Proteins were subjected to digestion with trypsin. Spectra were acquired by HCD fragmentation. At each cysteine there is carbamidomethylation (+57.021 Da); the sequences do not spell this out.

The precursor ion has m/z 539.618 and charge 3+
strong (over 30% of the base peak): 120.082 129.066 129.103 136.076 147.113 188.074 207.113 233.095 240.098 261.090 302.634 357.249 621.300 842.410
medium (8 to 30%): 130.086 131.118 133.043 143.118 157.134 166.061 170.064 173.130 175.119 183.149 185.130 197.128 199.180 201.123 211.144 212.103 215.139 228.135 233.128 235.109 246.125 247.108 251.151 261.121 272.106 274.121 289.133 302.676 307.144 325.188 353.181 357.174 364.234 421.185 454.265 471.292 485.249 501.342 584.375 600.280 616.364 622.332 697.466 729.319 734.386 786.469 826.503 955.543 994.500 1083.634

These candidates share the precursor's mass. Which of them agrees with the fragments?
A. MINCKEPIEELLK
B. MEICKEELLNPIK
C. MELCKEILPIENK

Option B. b and y ions matched to peaks: 1 for A, 9 for B and 6 for C.

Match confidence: high
Ions assigned: {"129.103": "y1-H2O+", "130.086": "y1-NH3+", "133.043": "Imm-C(cam)", "147.113": "y1+", "233.095": "a2+", "261.090": "b2+", "325.188": "int(LNP)", "357.249": "y3+", "454.265": "y4-NH3+", "471.292": "y4+", "584.375": "y5+", "697.466": "y6+", "826.503": "y7+", "955.543": "y8+", "1083.634": "y9+"}